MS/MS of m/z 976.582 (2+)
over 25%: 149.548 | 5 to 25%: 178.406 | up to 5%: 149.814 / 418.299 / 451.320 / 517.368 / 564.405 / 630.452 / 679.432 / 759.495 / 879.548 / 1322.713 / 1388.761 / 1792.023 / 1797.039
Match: [+304.2071]-IVIENAESIDLK[+304.2071]
Chance of being right: 0.90
Lower-ranked matches: none close
Matched intensity: 13%
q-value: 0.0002
Observed mass: 1951.149 Da
Annotated peaks: b1 (418.30), b2 (517.37), y2 (564.41), y1 (451.32), b10 (1388.76), y3 (679.43), b3 (630.45), y5 (879.55), b4 (759.50), y9 (1322.71)

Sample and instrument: The sample material stems from Homo sapiens. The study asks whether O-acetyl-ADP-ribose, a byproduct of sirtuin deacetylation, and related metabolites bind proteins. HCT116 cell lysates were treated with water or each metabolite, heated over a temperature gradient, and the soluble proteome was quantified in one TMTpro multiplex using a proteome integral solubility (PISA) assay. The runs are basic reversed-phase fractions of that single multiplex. Conditions of this sample: strain: HCT116; material: cell lysate; extract: soluble fraction after 48-58 °C heat gradient; multiplexed treatments: water control, O-acetyl-ADP-ribose, ADP-ribose, nicotinamide, NAD, AMP (1 mM each). The digest was prepared with trypsin. Peptides were fragmented with HCD and the spectra were recorded on Orbitrap Fusion Lumos.